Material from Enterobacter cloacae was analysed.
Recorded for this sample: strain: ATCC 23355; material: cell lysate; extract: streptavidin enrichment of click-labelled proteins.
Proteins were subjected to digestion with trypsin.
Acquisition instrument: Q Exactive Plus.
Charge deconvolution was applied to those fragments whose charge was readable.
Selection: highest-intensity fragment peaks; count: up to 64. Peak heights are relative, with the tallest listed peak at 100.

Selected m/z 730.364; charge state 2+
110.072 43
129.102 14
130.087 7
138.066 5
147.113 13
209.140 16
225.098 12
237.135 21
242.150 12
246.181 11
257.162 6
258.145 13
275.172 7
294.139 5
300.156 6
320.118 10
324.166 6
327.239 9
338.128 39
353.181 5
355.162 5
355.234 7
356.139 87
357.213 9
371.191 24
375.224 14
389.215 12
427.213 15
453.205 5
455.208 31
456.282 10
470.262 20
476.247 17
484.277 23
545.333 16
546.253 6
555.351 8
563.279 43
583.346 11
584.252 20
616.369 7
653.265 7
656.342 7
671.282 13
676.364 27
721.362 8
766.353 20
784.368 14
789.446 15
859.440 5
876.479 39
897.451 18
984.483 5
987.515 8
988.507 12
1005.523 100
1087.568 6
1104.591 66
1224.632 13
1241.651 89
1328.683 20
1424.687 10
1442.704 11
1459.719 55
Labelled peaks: 147.113: y1 +K; 275.172: y2 +Q; 389.215: y3 +N; 476.247: y4 +S; 563.279: y5 +S; 676.364: y6 +L; 789.446: y7 +L; 876.479: y8 +S; 1005.523: y9 +E; 1104.591: y10 +V; 1241.651: y11 +H; 1328.683: y12 +S; 356.139: b3 +MSH; 455.208: b4 +V; 584.252: b5 +E; 671.282: b6 +S; 784.368: b7 +L; 897.451: b8 +L; 984.483: b9 +S; 129.102: y1-18; 130.087: y1-17; 257.162: y2-18; 258.145: y2-17; 546.253: y5-17; 987.515: y9-18; 1087.568: y10-17; 1224.632: y11-17; 338.128: b3-18; 766.353: b7-18; 427.213: a4; 721.362: p-18^2; 1459.719: p; 209.140: int HV-28; 225.098: int SH; 237.135: int HV; 324.166: int SHV; 110.072: imm(H)
Candidate sequences:
#1 MSHVESLLSSNQK	99%
Modifications: none | Calculated mass: 1458.7137 Da | Cleavages seen: 12 of 12 | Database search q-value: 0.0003 | Measured neutral mass: 1458.713 Da | Residues whose order the peaks leave open: none